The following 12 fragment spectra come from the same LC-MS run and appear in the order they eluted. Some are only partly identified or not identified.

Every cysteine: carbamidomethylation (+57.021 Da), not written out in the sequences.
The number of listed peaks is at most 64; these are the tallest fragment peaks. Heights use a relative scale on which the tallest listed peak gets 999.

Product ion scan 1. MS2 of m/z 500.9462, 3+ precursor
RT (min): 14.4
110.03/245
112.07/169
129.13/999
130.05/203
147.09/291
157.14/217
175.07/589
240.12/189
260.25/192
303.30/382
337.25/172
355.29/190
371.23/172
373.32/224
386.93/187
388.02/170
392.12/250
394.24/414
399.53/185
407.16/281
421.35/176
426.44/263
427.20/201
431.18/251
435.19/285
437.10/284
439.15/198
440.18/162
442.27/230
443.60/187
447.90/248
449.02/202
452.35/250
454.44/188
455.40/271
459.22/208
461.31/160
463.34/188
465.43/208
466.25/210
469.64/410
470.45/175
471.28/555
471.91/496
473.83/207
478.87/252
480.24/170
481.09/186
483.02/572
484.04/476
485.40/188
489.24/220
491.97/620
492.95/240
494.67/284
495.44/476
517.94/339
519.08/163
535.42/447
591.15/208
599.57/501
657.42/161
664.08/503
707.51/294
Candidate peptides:
  SSEQKKRPGGIGTR, 99%
Elemental formula: C61H109N23O21; Stretches of unproven order: S2-E3, P8-R14
What each peak is: a2 at 147.09 | y1-H2O or b2-H2O at 157.14 | y1 or b2 at 175.07 | y8++ at 407.16 | y9++ or b8++ at 471.28 | y10++ at 535.42 | y11++ at 599.57 | y7 at 657.42 | y12++ or b13++ at 664.08 | y13++ at 707.51

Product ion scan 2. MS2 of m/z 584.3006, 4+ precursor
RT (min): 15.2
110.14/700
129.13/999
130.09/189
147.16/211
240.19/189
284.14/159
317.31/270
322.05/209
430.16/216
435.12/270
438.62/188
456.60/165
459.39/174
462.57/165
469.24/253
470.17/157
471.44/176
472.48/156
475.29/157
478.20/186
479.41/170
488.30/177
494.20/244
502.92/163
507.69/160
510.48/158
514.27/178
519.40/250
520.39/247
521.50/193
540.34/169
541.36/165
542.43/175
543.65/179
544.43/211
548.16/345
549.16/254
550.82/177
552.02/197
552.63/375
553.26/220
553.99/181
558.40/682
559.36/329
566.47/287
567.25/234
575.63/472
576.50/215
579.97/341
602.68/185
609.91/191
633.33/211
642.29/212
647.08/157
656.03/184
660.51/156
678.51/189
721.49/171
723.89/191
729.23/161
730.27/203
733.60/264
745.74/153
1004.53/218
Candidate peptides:
  HTQEHVNEKNIGSSSKPGEKK, 90%
Elemental formula: C97H160N32O35; Stretches of unproven order: H1-H5, V6-E8, N10-I11, G12-K16, P17-K20
What each peak is: H immonium at 110.14 | y1-H2O at 129.13 | y1 at 147.16 | b5++ at 317.31 | b4-H2O at 478.20 | b8++ at 488.30 | y10++ at 502.92 | y5-H2O at 540.34 | b9++ at 552.63 | y5 at 558.40 | parent-H2O++++ at 579.97 | b5 at 633.33 | y10 at 1004.53

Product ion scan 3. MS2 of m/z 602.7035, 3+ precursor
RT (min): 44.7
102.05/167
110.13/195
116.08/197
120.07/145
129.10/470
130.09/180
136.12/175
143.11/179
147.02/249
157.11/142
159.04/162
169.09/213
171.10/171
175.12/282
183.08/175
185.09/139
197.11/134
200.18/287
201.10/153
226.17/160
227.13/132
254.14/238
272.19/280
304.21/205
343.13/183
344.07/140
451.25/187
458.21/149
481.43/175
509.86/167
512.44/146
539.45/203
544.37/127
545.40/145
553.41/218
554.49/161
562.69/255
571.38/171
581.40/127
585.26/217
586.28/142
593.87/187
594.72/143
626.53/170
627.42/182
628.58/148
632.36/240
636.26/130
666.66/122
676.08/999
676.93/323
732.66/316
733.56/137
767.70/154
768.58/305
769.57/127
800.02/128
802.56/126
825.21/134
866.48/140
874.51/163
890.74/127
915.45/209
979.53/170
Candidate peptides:
  ASLALPQKVRPVATQVK, 99%
Elemental formula: C81H144N24O22; Stretches of unproven order: A1-S2, Q7-P11, V12-A13, T14-V16
What each peak is: y1-H2O at 129.10 | y1 at 147.02 | b2 at 159.04 | b3-H2O at 254.14 | b3 at 272.19 | b4 at 343.13 | y4-NH3 at 458.21 | b6 at 553.41 | b11++ at 581.40 | y11++ or y6-H2O at 627.42 | b13++ at 666.66 | y12++ at 676.08 | y13++ at 732.66

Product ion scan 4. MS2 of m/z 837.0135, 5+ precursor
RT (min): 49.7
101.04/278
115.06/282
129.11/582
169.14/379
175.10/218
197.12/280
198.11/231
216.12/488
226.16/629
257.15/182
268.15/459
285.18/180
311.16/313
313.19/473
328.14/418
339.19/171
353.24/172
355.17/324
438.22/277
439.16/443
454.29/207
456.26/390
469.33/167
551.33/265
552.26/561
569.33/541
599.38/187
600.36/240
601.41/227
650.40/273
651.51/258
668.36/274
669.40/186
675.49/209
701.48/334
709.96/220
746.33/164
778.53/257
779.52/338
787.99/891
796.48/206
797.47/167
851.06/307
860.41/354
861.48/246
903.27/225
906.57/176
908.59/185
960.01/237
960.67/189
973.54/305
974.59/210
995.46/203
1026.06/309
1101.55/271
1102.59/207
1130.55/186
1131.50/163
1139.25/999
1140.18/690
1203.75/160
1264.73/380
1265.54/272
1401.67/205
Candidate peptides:
  QAQQIVQPQSPVAVSQSKPGCFDNGKHYQINQQWER, 90%
Elemental formula: C181H278N56O57S; Stretches of unproven order: Q1-Q3, P8-V12, A13-V14, S15-K18, P19-F22, N24-K26, Q32-E35
What each peak is: a1 or b2++ at 101.04 | y1 at 175.10 | b5++ at 285.18 | b3-NH3 at 311.16 | b3 at 328.14 | b4-H2O at 438.22 | b4 at 456.26 | b5-H2O or y8++ at 551.33 | b5-NH3 at 552.26 | b5 at 569.33 | y4-H2O at 600.36 | b6-H2O at 650.40 | b6 at 668.36 | y10++ at 701.48 | y5 at 746.33 | b7-H2O at 778.53 | b7 at 796.48 | y13++ at 851.06 | y6 at 860.41 | y6 M+1 at 861.48 | y22+++ at 903.27 | y14++ at 908.59 | y24+++ at 960.01 | y7 at 973.54 | y7 M+1 at 974.59 | y8 at 1101.55 | y8 M+1 at 1102.59 | y18++ at 1139.25 | y9 at 1264.73 | y9 M+1 at 1265.54 | y10 at 1401.67

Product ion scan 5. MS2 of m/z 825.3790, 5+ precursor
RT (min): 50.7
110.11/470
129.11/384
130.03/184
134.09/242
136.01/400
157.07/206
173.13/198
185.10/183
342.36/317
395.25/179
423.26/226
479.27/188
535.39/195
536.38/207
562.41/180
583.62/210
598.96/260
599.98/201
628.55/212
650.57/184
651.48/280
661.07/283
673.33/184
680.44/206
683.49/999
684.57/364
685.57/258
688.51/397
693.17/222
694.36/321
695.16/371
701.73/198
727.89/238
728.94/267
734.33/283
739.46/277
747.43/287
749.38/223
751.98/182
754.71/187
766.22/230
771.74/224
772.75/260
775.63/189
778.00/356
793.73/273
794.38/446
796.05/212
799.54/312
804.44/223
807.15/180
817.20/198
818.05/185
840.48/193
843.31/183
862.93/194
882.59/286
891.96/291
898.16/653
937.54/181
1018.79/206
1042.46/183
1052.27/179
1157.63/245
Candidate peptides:
  HGTTHSLVIHDVRPEDQGTYSCQAGQDSADTQLLVDGD, 60%
What each peak is: H immonium at 110.11 | y1 at 134.09 | Y immonium at 136.01 | y2-H2O at 173.13 | b19+++ at 694.36 | b7 at 734.33 | b21+++ at 778.00 | b15++ at 840.48 | y8-NH3 at 843.31 | b16++ at 898.16

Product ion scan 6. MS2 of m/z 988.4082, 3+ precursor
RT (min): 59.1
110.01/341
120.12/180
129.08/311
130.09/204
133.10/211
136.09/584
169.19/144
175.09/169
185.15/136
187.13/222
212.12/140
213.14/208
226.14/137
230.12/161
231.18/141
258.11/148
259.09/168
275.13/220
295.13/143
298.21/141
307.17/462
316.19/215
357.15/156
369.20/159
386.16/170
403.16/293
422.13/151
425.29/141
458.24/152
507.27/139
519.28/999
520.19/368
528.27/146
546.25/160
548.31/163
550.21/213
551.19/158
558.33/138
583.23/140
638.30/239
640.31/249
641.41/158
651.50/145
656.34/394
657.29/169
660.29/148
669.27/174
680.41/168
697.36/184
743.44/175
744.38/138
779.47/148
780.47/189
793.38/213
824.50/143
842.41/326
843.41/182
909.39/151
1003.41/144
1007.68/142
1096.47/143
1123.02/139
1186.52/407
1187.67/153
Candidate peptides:
  CNQM(ox)FTEGEEMYLQGSTVWHPDCK, 90%
Elemental formula: C125H183N33O43S4; Stretches of unproven order: C1-N2, T6-Q14, G15-V18, C23-K24
What each peak is: H immonium at 110.01 | F immonium at 120.12 | y1-H2O at 129.08 | a1 at 133.10 | Y immonium at 136.09 | b2-NH3 at 258.11 | b2 at 275.13 | y2 at 307.17 | b3-NH3 at 386.16 | b3 at 403.16 | y3 at 422.13 | y4 at 519.28 | y4 M+1 at 520.19 | b4 at 550.21 | y5-H2O at 638.30 | y5 at 656.34 | y5 M+1 at 657.29 | a5 at 669.27 | b5 at 697.36 | y6 at 842.41 | y6 M+1 at 843.41 | y10 at 1186.52 | y10 M+1 at 1187.67

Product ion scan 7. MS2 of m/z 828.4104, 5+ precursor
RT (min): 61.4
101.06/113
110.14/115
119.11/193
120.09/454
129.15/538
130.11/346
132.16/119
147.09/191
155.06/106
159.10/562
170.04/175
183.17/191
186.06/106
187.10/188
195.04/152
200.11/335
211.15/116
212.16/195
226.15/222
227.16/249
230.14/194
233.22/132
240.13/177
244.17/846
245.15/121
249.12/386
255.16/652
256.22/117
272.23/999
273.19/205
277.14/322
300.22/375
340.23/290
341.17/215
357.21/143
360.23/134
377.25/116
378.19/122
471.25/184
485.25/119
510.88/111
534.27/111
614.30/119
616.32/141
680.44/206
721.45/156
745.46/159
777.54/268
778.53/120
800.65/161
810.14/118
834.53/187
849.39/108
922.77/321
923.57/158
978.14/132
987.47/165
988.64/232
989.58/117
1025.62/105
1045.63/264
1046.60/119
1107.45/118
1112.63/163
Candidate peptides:
  WLFETQPLEMIHQQEQQKPEEEEGKGPGGPPPELPK, 90%
Elemental formula: C185H281N47O59S; Stretches of unproven order: W1-L2, F3-K18, P19-K25, P27-G28, P31-E33
What each peak is: H immonium at 110.14 | F immonium at 120.09 | y1-H2O at 129.15 | y1 at 147.09 | W immonium at 159.10 | y2-NH3 at 227.16 | y2 at 244.17 | a2 at 272.23 | b2 at 300.22 | y3-NH3 at 340.23 | y3 at 357.21 | y6 at 680.44 | y7 at 777.54 | y7 M+1 at 778.53 | y8 at 834.53 | y18++ at 922.77 | y10 at 988.64 | y10 M+1 at 989.58 | y11 at 1045.63 | y11 M+1 at 1046.60

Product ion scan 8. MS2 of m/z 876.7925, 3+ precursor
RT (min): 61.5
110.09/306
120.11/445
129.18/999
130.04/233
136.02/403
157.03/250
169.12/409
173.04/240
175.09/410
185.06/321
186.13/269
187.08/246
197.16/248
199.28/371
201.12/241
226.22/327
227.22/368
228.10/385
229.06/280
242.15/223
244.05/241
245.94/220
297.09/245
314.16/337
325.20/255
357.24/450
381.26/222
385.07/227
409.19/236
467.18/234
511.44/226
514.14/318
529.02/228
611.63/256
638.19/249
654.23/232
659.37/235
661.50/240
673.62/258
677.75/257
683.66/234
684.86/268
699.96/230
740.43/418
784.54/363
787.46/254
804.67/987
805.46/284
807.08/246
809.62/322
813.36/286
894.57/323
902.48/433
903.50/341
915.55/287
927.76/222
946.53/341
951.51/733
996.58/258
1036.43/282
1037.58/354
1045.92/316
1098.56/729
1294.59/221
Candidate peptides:
  LLGQQVVSPVKWEQTMHSIYER, 90%
Elemental formula: C118H186N32O34S; Stretches of unproven order: G3-S8, P9-V10, W12-Q14, T15-I19, Y20-E21
What each peak is: H immonium at 110.09 | Y immonium at 136.02 | y1 at 175.09 | a2 at 199.28 | b2 at 227.22 | y3 at 467.18 | b10++ at 511.44 | b12-H2O++ at 659.37 | y11++ at 740.43 | y6-NH3 at 787.46 | y12++ or y6 at 804.67 | y14++ at 902.48 | y8 at 1036.43

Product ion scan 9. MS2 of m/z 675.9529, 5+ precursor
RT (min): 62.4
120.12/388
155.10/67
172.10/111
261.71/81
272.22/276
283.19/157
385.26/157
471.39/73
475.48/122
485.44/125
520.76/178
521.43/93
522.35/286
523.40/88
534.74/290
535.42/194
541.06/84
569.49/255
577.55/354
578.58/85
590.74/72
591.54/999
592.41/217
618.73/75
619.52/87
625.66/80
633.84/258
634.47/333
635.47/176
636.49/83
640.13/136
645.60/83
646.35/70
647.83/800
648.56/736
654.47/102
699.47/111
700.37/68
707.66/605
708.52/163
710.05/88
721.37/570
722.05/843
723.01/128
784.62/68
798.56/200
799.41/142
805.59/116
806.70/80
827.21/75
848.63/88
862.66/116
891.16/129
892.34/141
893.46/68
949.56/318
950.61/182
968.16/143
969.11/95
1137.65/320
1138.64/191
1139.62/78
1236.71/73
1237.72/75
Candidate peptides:
  RRPPSQCSVLLFPGQGCQAVGMGSGLLHLPR, 99%
Elemental formula: C145H239N47O40S3; Stretches of unproven order: R1-S8, L11-F12, P13-Q15, G16-Q18, G23-S24, G25-L26, P30-R31
What each peak is: F immonium at 120.12 | y4++ at 261.71 | y2 at 272.22 | y3 at 385.26 | y9++ at 475.48 | b8++ at 485.44 | y4 at 522.35 | y4 M+1 at 523.40 | b9++ at 534.74 | y10++ at 541.06 | b10++ at 591.54 | y12++ at 618.73 | y5 at 635.47 | y5 M+1 at 636.49 | b11++ or b17+++ at 647.83 | y13++ at 654.47 | b12++ at 721.37 | y15++ or b14++ at 798.56 | y7 at 805.59 | y16++ at 827.21 | b15++ at 862.66 | y17++ or b16++ at 891.16 | y9 at 949.56 | y9 M+1 at 950.61 | y19++ at 968.16 | y11 at 1137.65 | y11 M+1 at 1138.64 | y12 at 1236.71

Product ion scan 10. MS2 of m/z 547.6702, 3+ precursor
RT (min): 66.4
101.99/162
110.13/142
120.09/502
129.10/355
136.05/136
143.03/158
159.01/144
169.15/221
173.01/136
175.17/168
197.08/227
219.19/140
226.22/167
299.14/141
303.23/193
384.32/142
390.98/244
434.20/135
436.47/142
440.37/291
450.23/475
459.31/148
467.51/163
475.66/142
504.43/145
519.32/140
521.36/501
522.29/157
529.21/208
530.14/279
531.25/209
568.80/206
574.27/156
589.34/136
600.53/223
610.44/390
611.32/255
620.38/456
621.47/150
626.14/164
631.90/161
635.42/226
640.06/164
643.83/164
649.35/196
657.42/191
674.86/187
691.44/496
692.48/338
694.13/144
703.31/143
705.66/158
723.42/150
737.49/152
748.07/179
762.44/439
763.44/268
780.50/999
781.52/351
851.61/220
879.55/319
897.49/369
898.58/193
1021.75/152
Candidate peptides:
  RLLAVGLGVAAVAFAGR, 99%
Elemental formula: C75H129N23O18; Stretches of unproven order: R1-G6
What each peak is: F immonium at 120.09 | a1 at 129.10 | y1 at 175.17 | y3 at 303.23 | b8++ at 390.98 | b9++ at 440.37 | y4 at 450.23 | y5 at 521.36 | y5 M+1 at 522.29 | b6 at 610.44 | y6 at 620.38 | y6 M+1 at 621.47 | y7 at 691.44 | b15++ at 705.66 | b7 at 723.42 | y8 at 762.44 | y8 M+1 at 763.44 | b8 at 780.50 | b8 M+1 at 781.52 | b9 at 879.55 | b11 at 1021.75

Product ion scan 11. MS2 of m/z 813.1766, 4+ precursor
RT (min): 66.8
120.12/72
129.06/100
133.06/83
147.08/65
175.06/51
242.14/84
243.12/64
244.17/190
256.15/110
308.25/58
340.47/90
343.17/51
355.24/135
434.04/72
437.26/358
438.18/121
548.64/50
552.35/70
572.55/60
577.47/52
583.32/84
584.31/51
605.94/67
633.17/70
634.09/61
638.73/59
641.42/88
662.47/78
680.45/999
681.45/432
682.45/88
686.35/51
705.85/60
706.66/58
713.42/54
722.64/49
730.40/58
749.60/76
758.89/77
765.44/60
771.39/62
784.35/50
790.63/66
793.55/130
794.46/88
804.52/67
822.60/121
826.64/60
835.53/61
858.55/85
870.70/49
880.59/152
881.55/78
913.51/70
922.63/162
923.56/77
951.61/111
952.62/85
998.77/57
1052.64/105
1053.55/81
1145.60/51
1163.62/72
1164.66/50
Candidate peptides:
  SSVCPPHPLTSPPSAAGAELGALTASIPPLEPK, 90%
Elemental formula: C144H233N37O46S; Stretches of unproven order: V3-H7, P8-S11, P12-G17, A18-E19, L20-L23, P29-E31, P32-K33
What each peak is: y1-H2O at 129.06 | b2 at 175.06 | y2 at 244.17 | b3-H2O at 256.15 | y3-H2O at 355.24 | y5 at 583.32 | y6-H2O at 662.47 | y6 at 680.45 | y6 M+1 at 681.45 | b7 at 765.44 | y7 at 793.55 | b17++ at 822.60 | y8 at 880.59 | y8 M+1 at 881.55 | b19-H2O++ at 913.51 | b19++ at 922.63 | y9 at 951.61 | y9 M+1 at 952.62 | y10 at 1052.64 | y10 M+1 at 1053.55 | b11-H2O at 1145.60 | b11 at 1163.62 | b11 M+1 at 1164.66

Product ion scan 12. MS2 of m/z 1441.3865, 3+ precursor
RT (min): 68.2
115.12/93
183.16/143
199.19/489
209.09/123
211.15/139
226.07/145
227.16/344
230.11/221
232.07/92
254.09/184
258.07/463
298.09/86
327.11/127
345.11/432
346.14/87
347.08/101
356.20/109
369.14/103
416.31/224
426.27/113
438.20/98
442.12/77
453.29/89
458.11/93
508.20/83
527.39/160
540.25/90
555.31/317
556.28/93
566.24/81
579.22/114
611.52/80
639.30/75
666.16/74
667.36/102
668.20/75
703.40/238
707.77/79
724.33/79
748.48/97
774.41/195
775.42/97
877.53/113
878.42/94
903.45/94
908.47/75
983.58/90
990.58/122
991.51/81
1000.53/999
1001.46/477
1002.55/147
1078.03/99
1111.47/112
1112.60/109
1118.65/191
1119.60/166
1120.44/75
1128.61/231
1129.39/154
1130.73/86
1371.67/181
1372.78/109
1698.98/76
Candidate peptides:
  LLEPCSPIPILTDAHELQPQAEGIQEAGWQPEAGTEALGR, 90%
Elemental formula: C189H297N51O63S; Stretches of unproven order: C5-A27, G28-W29, G34-E36, G39-R40
What each peak is: a2 at 199.19 | b2-H2O or y4++ at 209.09 | b2 at 227.16 | y2 at 232.07 | y3 at 345.11 | b3 at 356.20 | y4 at 416.31 | b4 at 453.29 | y5-H2O at 527.39 | y7 at 703.40 | y8 at 774.41 | y8 M+1 at 775.42 | y9 at 903.45 | y10-NH3 at 983.58 | y10 at 1000.53 | y10 M+1 at 1001.46 | y11-NH3 at 1111.47 | y11 at 1128.61 | y13 at 1371.67 | y13 M+1 at 1372.78

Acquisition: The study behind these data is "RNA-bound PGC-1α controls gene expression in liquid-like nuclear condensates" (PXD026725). In terms of species, the sample is from Mus musculus. Protease for the digest: trypsin. Fragment m/z values are accurate only to about 0.5.